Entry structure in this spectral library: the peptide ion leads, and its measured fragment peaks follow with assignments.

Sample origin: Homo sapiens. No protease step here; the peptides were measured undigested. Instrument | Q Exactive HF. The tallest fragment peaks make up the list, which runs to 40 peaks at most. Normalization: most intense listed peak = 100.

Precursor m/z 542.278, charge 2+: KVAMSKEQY
1083.557 (18) precursor
955.457 (5) y(8)
856.389 (26) y(7)
839.359 (3) y(7)-NH3
785.349 (4) y(6)
675.312 (8)
654.309 (10) y(5)
646.323 (3)
547.257 (6)
529.243 (4)
524.145 (18)
369.083 (2)
293.113 (3) y(2)-NH3
292.129 (5) y(2)-H2O
244.130 (9)
228.171 (5) b(2)
226.155 (2)
216.134 (7)
211.144 (3) b(2)-NH3
210.161 (3) b(2)-H2O
201.208 (7)
195.113 (3)
183.149 (10)
182.081 (6) y(1)
173.081 (3)
165.055 (3)
143.118 (2)
136.076 (8) Y immonium
130.787 (3)
130.775 (8)
130.752 (3)
129.103 (100)
123.081 (4)
110.072 (6)
102.055 (6) E immonium
86.097 (10)
84.081 (69) K-NH3 immonium
84.045 (4) E-H2O immonium
83.696 (7)
83.688 (3)
Confidence: high

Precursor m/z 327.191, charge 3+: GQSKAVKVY
747.812 (5)
692.879 (4)
579.349 (6) y(5)
523.092 (7)
508.315 (5) y(4)
497.272 (12)
438.198 (4)
409.245 (16) y(3)
398.277 (18) int AVKV
398.205 (8)
380.267 (4)
281.150 (5) y(2)
228.171 (8)
216.135 (11)
208.912 (7)
208.902 (5)
201.044 (7)
186.087 (6) b(2)
182.081 (29) y(1)
174.993 (8)
173.129 (12)
169.061 (11) b(2)-NH3
167.155 (21)
166.087 (5)
165.055 (14)
152.035 (6)
141.066 (6)
136.076 (24) Y immonium
130.788 (5)
130.774 (21)
130.761 (6)
129.103 (100)
129.066 (8)
120.081 (18)
98.985 (14)
84.045 (7) Q-NH3 immonium
83.701 (7)
83.696 (14)
75.056 (29)
72.082 (33) V immonium
Confidence: high

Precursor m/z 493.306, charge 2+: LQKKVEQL
950.568 (6)
872.519 (11) y(7)
854.499 (14)
837.485 (8) b(7)-NH3
744.461 (23) y(6)
727.435 (4) y(6)-NH3
616.367 (6) y(5)
613.367 (5)
600.300 (4)
484.794 (3) precursor-NH3 2+
374.183 (4)
281.100 (6)
265.105 (4)
257.125 (9)
243.134 (4) y(2)-NH3
242.150 (21) b(2)
240.098 (11)
235.094 (7)
230.150 (4)
226.156 (7)
225.124 (8) b(2)-NH3
200.140 (4)
183.150 (5)
173.129 (4)
136.076 (12)
132.102 (11) y(1)
131.118 (15)
130.788 (7)
129.103 (100)
120.081 (6)
110.072 (15)
102.055 (3) E immonium
101.072 (15) Q immonium
86.097 (71) L/I immonium
84.081 (66) K-NH3 immonium
84.045 (24) E-H2O immonium
83.703 (5)
74.061 (8)
72.082 (24) V immonium
70.066 (24)
Confidence: high

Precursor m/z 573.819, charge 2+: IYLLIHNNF
1111.693 (6)
875.225 (5)
870.481 (24) y(7)
853.461 (8) y(7)-NH3
757.399 (8) y(6)
705.401 (5)
644.314 (11) y(5)
591.362 (9)
554.416 (5)
531.232 (36) y(4)
523.166 (10)
514.207 (6) y(4)-NH3
513.224 (5) y(4)-H2O
477.320 (7) int LLIH
394.172 (5) y(3)
390.240 (7) b(3)
328.199 (6)
277.155 (43) b(2)
252.109 (13) int HN
249.160 (78) a(2)
219.136 (22)
166.087 (6) y(1)
139.076 (6)
136.076 (70) Y immonium
133.086 (15)
130.803 (9)
130.792 (22)
130.777 (9)
125.060 (6)
123.081 (7)
120.081 (21) F immonium
118.123 (7)
100.113 (10)
97.065 (7)
89.060 (17)
88.076 (18)
87.045 (10)
86.097 (100) L/I immonium
83.706 (18)
83.696 (10)
Confidence: high